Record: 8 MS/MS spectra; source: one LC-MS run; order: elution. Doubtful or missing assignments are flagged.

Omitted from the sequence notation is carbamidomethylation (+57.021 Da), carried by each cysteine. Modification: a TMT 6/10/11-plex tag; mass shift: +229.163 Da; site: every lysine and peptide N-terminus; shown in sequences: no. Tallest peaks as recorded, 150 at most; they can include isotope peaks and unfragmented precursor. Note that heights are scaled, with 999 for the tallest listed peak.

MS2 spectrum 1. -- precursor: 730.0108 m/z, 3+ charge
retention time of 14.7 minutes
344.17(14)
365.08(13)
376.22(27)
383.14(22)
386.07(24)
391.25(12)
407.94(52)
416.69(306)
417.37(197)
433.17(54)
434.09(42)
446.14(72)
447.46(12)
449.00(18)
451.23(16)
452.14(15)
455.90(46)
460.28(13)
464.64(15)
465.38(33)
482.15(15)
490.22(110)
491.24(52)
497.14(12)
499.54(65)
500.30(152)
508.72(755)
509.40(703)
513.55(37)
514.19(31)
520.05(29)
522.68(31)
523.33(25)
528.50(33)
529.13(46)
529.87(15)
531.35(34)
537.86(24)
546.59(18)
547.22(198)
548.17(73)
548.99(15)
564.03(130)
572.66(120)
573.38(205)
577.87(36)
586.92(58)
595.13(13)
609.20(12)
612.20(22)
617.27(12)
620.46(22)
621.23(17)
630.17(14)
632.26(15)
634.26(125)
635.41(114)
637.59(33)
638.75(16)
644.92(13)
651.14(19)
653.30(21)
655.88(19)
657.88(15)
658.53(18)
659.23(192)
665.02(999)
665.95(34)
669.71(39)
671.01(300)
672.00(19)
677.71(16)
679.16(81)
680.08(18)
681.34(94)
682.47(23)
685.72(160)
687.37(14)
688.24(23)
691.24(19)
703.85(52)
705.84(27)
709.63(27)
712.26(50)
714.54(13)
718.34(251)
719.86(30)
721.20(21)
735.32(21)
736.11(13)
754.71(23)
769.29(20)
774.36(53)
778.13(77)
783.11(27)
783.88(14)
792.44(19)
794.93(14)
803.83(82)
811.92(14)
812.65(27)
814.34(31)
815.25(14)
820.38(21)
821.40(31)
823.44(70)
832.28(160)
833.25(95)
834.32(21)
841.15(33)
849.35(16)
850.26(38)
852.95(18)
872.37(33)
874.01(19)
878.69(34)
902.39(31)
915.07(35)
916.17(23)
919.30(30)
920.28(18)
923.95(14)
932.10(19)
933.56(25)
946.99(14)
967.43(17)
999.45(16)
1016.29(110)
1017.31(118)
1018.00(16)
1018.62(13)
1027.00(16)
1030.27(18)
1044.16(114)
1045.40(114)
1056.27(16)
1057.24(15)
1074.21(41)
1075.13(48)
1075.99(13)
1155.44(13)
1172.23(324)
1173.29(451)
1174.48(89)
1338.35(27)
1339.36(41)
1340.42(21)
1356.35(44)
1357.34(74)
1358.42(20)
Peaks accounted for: 376.22: y1 +K, 433.17: y2 +G, 490.22: y3 +G, 547.22: y4 +G, 634.26: y5 +S, 735.32: y6 +T, 832.28: y7 +P, 416.69: y7^2, 919.30: y8 +S, 1016.29: y9 +P, 508.72: y9^2, 572.66: y10^2 +Q, 872.37: y15^2, 612.20: b3 +SQS(ph), 915.07: b6 +SDT, 1044.16: b7 +E, 1172.23: b8 +Q, 1356.35: b10 +PS, 514.19: b3-H3PO4, 564.03: y10-H2O^2 or y10-NH3^2, 718.34: b11-H2O^2 or y6-NH3, 548.17: y4 M+1, 833.25: y7 M+1, 916.17: b6 M+1, 920.28: y8 M+1
Possible peptides:
  SQS(ph)SDTEQPSPTSGGGK (45%)
  SQSS(ph)DTEQPSPTSGGGK (25%)
  S(ph)QSSDTEQPSPTSGGGK (20%)
Positional isomers that this scan does not fully resolve.
Precursor neutral mass: 2187.011 Da

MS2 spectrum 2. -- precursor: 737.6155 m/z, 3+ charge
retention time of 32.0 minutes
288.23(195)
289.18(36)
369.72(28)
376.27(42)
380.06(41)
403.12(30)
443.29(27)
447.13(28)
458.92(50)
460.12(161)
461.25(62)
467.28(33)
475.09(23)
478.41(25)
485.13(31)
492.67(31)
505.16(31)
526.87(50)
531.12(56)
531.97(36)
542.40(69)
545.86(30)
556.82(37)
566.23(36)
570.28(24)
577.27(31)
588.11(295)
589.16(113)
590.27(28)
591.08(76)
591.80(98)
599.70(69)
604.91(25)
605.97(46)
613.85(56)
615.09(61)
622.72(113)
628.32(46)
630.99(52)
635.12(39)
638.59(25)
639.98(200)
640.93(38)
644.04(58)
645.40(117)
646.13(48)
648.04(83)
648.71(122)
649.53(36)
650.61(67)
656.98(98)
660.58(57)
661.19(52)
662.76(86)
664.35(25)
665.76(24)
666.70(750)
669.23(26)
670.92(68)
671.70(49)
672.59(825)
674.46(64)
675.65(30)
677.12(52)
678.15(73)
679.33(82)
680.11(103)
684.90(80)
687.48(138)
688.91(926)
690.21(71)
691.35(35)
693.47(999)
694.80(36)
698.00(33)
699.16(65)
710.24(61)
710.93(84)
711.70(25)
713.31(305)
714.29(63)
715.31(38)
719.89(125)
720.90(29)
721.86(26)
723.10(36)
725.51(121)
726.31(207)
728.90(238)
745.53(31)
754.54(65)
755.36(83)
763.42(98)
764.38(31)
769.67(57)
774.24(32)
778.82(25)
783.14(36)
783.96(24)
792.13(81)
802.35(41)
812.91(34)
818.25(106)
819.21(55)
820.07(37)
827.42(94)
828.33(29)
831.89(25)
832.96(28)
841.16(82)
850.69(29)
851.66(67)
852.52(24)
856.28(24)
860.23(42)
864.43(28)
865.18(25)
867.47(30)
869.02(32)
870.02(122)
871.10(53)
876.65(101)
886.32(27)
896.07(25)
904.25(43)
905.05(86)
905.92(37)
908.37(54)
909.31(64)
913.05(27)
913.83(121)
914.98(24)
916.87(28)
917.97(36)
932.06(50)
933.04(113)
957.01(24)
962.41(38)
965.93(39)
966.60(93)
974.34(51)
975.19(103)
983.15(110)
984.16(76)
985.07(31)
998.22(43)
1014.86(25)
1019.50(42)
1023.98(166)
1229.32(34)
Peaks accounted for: 288.23: y2 +LR, 403.12: y3 +D, 460.12: y4 +G, 588.11: y6 +GA, 818.25: y8 +DD, 728.90: y13^2, 870.02: b6, 983.15: b7 +L, 639.98: b9^2 +S(ph)E, 841.16: b13^2, 876.65: b14^2 +A, 905.05: b15^2 +G, 485.13: b3-H3PO4, 648.04: b10-H3PO4^2, 763.42: b12-H3PO4^2, 792.13: b13-H3PO4^2, 827.42: b14-H3PO4^2, 680.11: b4-H2O or y13-H3PO4^2, 461.25: y4 M+1, 589.16: y6 M+1, 819.21: y8 M+1, 871.10: b6 M+1, 984.16: b7 M+1
Possible peptides:
  ADS(ph)DGDLS(ph)ENDDGAGDLR (90%)
Molecular formula: C77[13C]4H130N23[15N]O44P2
Calculated monoisotopic mass: 2209.8253 Da
Mass error: -0.3 ppm
Explained intensity: 20%
Cleavages seen: 10 of 17
Precursor neutral mass: 2209.825 Da

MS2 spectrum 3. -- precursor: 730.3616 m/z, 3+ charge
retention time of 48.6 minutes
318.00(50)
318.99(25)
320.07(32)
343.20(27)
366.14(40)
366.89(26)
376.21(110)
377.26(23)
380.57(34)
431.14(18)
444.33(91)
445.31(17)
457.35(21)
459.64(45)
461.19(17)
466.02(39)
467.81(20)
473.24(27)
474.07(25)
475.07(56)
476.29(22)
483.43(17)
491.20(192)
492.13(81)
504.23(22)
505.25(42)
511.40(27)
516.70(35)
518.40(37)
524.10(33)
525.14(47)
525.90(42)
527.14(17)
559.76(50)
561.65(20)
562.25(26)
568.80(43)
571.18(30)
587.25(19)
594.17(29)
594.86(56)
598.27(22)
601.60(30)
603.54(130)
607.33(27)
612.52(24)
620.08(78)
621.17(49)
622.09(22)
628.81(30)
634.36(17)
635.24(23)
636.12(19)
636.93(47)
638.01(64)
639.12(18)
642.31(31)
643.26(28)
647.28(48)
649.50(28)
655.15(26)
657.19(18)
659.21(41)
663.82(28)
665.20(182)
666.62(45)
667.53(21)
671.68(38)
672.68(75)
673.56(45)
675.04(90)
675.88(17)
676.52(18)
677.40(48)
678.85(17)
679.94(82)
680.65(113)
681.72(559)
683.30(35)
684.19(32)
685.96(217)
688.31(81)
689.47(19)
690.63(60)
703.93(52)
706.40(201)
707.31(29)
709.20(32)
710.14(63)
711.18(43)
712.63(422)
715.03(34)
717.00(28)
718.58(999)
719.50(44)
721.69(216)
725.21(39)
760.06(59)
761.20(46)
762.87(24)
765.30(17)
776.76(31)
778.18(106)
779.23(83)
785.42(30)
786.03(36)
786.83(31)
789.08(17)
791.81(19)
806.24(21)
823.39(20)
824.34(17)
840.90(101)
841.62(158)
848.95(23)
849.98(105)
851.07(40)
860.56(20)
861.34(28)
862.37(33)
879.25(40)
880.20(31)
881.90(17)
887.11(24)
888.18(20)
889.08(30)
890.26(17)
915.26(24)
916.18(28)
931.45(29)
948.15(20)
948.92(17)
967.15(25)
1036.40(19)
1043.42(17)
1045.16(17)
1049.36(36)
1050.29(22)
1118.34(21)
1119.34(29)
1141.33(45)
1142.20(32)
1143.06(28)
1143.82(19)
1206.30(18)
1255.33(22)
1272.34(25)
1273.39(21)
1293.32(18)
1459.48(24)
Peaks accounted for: 376.21: y1 +K, 491.20: y2 +D, 778.18: y5 +GTE, 343.20: b1 +L, 444.33: b2 +T, 642.31: b4 +PT, 1049.36: b7 +T(ph)PE, 706.40: b11^2, 849.98: b14^2 +GTE, 675.04: y11-H2O^2, 685.96: b12-H3PO4^2, 840.90: b14-H2O^2, 377.26: y1 M+1, 445.31: b2 M+1, 492.13: y2 M+1, 1050.29: b7 M+1
Possible peptides:
  LTPTT(ph)PESSSTGTEDK (85%)
Molecular formula: C83[13C]8H152N19[15N]2O38P
Calculated monoisotopic mass: 2188.0554 Da
Mass error: +3.5 ppm
Explained intensity: 18%
Cleavages seen: 7 of 15
Precursor neutral mass: 2188.063 Da

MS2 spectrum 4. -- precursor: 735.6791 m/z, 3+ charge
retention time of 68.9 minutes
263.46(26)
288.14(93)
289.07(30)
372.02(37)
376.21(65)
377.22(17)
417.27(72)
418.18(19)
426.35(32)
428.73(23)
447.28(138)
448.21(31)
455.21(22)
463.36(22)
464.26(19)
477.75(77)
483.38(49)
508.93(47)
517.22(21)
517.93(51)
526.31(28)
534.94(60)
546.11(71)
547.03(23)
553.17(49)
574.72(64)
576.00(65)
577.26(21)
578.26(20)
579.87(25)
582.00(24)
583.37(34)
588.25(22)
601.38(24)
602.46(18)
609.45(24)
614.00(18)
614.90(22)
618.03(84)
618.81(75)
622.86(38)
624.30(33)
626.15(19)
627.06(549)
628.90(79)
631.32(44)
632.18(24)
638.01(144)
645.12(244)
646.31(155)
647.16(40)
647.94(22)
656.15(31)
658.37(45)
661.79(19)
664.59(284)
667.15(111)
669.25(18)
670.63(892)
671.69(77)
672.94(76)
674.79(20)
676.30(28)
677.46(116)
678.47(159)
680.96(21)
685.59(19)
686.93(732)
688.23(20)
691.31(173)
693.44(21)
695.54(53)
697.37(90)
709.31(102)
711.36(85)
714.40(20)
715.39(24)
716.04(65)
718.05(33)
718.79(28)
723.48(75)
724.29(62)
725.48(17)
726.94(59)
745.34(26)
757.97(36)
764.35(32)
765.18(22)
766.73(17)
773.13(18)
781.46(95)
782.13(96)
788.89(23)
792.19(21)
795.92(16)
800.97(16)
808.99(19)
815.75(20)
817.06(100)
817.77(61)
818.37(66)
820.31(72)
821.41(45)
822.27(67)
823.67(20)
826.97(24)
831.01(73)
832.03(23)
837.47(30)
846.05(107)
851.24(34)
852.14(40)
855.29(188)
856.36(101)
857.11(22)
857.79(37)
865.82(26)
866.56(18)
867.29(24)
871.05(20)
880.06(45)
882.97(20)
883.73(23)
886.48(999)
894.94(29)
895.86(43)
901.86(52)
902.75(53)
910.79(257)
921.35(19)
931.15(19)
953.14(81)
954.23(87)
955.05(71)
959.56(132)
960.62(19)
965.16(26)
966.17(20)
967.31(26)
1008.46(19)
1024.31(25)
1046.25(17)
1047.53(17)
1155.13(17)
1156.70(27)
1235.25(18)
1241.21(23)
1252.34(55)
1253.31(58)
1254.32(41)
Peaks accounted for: 288.14: y2 +LR, 817.06: y7, 954.23: y8 +H, 1252.34: y11 +PSN, 627.06: y11^2, 781.46: y14^2 +VPL, 953.14: b6, 959.56: b15^2, 546.11: b3-H3PO4, 645.12: b4-H3PO4, 855.29: b6-H3PO4, 846.05: b14-H3PO4^2, 910.79: b15-H3PO4^2, 547.03: b3-H3PO4 M+1, 856.36: b6-H3PO4 M+1
Possible peptides:
  SCS(ph)VPLPSNHGEVDELR (90%)
  S(ph)CSVPLPSNHGEVDELR (10%)
Positional isomers that this scan does not fully resolve.
Molecular formula: C86[13C]4H147N25[15N]O34PS
Calculated monoisotopic mass: 2204.0136 Da
Mass error: +0.9 ppm
Explained intensity: 21%
Cleavages seen: 5 of 16
Precursor neutral mass: 2204.015 Da

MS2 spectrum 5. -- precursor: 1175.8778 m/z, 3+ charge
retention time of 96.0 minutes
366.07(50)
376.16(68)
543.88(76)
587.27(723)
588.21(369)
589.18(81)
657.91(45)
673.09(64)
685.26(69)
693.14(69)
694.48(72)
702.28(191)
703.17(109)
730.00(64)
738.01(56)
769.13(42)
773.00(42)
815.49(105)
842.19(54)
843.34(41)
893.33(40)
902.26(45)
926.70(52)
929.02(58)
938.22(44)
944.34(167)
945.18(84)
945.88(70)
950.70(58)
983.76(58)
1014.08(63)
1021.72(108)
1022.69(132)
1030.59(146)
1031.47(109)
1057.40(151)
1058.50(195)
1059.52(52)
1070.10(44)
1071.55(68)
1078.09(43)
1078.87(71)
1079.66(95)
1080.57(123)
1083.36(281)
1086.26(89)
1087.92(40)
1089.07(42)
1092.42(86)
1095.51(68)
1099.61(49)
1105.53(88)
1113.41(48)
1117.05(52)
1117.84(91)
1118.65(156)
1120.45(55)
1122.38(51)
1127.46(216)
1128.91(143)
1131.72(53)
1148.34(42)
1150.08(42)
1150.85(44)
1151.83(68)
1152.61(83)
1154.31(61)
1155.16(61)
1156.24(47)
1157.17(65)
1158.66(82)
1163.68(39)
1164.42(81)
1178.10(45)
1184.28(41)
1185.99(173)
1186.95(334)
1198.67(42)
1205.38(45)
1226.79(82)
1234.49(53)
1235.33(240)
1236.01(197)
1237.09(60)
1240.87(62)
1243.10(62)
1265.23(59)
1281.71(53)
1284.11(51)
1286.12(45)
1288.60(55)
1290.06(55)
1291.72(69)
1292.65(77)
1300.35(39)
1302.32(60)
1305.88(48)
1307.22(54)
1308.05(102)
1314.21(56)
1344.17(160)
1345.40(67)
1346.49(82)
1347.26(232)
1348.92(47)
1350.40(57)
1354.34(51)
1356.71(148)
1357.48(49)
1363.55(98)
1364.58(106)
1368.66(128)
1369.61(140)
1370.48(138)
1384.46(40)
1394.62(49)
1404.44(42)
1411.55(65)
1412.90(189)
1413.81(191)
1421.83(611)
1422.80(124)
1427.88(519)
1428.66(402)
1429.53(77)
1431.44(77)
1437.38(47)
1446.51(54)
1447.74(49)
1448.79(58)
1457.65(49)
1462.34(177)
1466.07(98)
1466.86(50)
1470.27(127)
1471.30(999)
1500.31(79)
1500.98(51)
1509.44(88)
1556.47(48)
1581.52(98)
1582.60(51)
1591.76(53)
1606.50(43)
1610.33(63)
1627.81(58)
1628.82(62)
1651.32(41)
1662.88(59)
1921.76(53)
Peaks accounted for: 376.16: y1 +K, 587.27: y3 +PN, 702.28: y4 +D, 815.49: y5 +I, 944.34: y6 +E, 1057.40: y7 +I, 1368.66: y10 +PVD, 1921.76: y15, 1346.49: b9, 1022.69: b15^2, 1079.66: b16^2 +N, 1235.33: b19^2 +PVD, 1412.90: b22^2 +IEI, 1470.27: b23^2 +D, 1086.26: b7-H2O, 1030.59: b16-H3PO4^2, 1078.87: b17-H3PO4^2, 1128.91: b18-H3PO4^2, 1185.99: b19-H3PO4^2, 1307.22: b21-H3PO4^2, 1363.55: b22-H3PO4^2, 1509.44: b24-H2O^2, 588.21: y3 M+1, 703.17: y4 M+1, 945.18: y6 M+1
Possible peptides:
  EREESEDELEETNGS(ph)NPVDIEIDPNK (55%)
  EREESEDELEET(ph)NGSNPVDIEIDPNK (20%)
  EREES(ph)EDELEETNGSNPVDIEIDPNK (10%)
Positional isomers that this scan does not fully resolve.
Precursor neutral mass: 3524.612 Da

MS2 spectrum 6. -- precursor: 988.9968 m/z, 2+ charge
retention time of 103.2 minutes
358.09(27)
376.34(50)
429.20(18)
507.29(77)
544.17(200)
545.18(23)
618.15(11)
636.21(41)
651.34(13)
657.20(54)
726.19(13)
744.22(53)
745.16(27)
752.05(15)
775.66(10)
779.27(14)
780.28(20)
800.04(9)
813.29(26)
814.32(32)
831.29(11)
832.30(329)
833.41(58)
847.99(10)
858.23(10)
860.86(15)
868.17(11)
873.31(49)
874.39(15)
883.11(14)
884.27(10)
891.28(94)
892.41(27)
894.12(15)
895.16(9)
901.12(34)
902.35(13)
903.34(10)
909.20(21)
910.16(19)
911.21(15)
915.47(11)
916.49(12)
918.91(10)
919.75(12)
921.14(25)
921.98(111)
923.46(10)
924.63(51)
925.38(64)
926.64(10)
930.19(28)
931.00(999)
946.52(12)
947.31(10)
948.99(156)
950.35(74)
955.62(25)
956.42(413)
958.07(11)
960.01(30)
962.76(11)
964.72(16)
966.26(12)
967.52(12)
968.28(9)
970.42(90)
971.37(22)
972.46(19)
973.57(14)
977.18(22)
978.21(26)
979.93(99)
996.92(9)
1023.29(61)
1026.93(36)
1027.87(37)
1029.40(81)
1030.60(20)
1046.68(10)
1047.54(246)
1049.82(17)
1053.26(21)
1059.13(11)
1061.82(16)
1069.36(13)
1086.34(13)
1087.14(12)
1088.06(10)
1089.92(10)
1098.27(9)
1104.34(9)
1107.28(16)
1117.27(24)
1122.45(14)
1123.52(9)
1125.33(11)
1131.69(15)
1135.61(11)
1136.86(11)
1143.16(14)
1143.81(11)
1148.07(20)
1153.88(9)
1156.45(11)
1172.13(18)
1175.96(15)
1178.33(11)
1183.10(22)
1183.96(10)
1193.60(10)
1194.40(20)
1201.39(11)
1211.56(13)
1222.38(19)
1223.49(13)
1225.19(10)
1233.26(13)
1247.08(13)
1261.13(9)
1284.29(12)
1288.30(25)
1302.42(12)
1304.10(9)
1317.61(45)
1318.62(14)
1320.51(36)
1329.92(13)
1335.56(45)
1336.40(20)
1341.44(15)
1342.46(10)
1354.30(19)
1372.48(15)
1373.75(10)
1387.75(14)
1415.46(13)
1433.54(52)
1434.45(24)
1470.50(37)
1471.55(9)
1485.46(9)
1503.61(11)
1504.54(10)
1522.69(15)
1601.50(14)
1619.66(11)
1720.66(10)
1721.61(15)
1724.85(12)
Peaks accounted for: 507.29: y2 +MK, 636.21: y3 +E, 832.30: y5 +PV, 1320.51: y9, 1433.54: y10 +L, 544.17: b3 +QAD, 657.20: b4 +L, 744.22: b5 +S, 891.28: b6 +F, 1470.50: b11, 814.32: y5-H2O, 1335.56: y10-H3PO4, 873.31: b6-H2O, 1047.54: b8-H3PO4, 1503.61: b12-H3PO4, 950.35: a7, 1117.27: a8, 979.93: precursor-H2O^2, 545.18: b3 M+1, 745.16: b5 M+1, 833.41: y5 M+1, 874.39: b6-H2O M+1, 892.41: b6 M+1, 1336.40: y10-H3PO4 M+1, 1434.45: y10 M+1, 1471.55: b11 M+1, 1504.54: b12-H3PO4 M+1
Possible peptides:
  QADLSFSS(ph)PVEMK (95%)
Molecular formula: C78[13C]8H140N17[15N]2O29PS
Calculated monoisotopic mass: 1975.9732 Da
Mass error: +3.0 ppm
Explained intensity: 32%
Cleavages seen: 7 of 12
Precursor neutral mass: 1975.979 Da

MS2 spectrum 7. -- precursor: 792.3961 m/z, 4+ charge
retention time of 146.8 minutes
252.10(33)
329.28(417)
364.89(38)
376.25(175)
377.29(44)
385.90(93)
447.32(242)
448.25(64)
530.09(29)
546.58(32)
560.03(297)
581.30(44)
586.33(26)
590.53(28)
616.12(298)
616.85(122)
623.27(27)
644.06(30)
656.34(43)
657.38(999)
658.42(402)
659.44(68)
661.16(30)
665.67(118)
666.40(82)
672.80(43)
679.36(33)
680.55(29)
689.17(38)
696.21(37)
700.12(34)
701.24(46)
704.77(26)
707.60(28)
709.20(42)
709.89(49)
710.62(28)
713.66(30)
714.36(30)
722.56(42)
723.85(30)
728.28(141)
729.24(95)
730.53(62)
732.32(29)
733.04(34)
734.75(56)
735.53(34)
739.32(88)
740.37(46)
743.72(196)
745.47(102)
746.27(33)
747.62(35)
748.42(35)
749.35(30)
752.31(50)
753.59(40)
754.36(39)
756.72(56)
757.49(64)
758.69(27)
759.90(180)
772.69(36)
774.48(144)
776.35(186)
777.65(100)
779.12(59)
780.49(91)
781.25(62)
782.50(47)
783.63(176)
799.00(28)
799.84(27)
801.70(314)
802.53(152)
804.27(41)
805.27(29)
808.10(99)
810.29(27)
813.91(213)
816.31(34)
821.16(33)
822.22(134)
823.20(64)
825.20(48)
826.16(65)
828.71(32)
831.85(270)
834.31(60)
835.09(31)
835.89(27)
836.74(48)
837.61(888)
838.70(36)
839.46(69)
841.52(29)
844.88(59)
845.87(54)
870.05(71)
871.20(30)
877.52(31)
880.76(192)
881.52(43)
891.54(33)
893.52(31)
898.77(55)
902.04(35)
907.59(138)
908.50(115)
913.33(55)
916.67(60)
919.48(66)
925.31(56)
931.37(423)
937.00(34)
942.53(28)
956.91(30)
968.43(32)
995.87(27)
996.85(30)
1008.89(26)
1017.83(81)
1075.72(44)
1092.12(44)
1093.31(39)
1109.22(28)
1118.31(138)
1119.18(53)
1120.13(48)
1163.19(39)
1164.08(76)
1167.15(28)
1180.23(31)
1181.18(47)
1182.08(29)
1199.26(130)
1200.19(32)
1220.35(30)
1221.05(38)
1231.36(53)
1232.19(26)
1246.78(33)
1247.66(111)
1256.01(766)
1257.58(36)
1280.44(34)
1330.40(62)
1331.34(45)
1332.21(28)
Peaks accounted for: nothing assigned
Possible peptides: not identified
Precursor neutral mass: 3165.555 Da

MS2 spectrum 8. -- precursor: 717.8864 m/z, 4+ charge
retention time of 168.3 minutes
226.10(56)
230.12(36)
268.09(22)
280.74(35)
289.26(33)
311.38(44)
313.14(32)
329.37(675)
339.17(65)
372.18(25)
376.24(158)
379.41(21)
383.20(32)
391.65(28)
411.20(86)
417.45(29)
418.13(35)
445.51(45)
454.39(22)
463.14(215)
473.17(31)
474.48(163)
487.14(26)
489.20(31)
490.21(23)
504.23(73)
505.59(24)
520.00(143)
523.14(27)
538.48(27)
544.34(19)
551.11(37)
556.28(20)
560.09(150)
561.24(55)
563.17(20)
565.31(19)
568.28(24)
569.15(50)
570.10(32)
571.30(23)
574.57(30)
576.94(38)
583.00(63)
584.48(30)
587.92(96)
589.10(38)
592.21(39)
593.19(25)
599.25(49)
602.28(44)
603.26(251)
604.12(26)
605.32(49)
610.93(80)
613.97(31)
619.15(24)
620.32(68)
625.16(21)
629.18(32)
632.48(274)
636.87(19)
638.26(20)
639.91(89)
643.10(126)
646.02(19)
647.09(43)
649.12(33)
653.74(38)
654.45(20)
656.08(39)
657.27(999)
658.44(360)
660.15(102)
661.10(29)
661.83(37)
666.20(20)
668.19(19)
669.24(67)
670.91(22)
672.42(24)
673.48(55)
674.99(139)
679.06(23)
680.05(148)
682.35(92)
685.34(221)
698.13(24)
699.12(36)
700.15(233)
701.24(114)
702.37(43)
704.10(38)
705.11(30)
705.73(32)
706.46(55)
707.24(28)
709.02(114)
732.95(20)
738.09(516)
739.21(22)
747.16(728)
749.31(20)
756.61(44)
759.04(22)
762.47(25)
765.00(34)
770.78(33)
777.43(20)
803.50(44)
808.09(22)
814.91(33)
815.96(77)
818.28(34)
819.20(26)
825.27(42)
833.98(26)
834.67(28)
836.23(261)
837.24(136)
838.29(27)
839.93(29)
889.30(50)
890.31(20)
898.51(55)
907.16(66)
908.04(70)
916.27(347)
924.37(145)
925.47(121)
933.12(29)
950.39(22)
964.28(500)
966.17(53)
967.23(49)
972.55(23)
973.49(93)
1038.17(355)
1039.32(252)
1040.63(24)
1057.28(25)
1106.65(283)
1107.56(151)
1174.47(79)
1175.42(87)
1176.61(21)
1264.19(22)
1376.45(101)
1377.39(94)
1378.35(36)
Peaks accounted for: 376.24: y1 +K, 463.14: y2 +S, 560.09: y3 +P, 657.27: y4 +P, 329.37: y4^2, 924.37: y7 +PAV, 411.20: b1 +T(ph), 1038.17: b6, 1376.45: b9 +PQI, 1106.65: b18^2, 747.16: y13^2 or b4-H2O, 916.27: b14^2 or y16^2, 561.24: y3 M+1, 658.44: y4 M+1, 1039.32: b6 M+1, 1377.39: b9 M+1
Possible peptides:
  T(ph)PPCCLPQIPGVTTLPAVPPSK (99%)
Molecular formula: C120[13C]8H213N28[15N]2O37PS2
Calculated monoisotopic mass: 2867.5096 Da
Mass error: +2.4 ppm
Explained intensity: 38%
Cleavages seen: 8 of 21
Precursor neutral mass: 2867.516 Da

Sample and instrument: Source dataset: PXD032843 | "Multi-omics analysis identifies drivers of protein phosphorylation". The biological material was derived from Mus musculus. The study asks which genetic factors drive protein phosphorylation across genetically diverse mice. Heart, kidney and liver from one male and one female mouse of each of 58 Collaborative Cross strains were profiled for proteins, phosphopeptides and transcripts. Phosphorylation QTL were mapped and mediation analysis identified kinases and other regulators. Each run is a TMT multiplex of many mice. The sample: strain: Collaborative Cross strains (mixed in multiplex); material: liver; treatment: fasted 6 hours; extract: Fe-NTA phosphopeptide enrichment; multiplexed samples: male and female mice of 58 Collaborative Cross strains plus pooled reference. Proteolysis: trypsin. Fragmentation mode: CID. MS2 resolution: low (0.5 m/z tolerance).